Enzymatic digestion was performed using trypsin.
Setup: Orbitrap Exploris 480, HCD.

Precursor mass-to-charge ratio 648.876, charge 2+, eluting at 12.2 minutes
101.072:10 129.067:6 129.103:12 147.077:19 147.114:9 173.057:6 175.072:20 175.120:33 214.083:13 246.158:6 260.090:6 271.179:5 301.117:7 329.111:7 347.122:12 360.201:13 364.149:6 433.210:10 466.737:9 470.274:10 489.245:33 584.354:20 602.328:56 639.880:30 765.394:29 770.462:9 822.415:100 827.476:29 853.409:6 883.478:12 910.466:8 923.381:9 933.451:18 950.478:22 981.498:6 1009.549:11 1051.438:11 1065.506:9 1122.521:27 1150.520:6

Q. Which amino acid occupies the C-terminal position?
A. R = arginine.

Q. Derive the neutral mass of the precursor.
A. The neutral mass is 1295.737 Da, from (m/z − 1.00728) × 2.

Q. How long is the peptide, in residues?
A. Peptide length = 13 residues.

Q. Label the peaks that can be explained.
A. y1 = 175.120; y8 = 770.462; y9 = 827.476; y12++ = 584.354; b4 = 470.274; b11 = 1009.549; y2-NH3 = 271.179; b9-NH3 = 822.415

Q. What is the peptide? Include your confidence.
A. EALRGPGSAAVIR, probability 0.99
Probable second peptide in the scan: SSGDQGYLENAR/2 at m/z 648.80, with b2 = 175.072; y2 = 246.158; b4 = 347.122; y3 = 360.201; y4 = 489.245; y5 = 602.328; y6 = 765.394; y8 = 950.478; b10 = 1051.438; y9 = 1065.506; y10 = 1122.521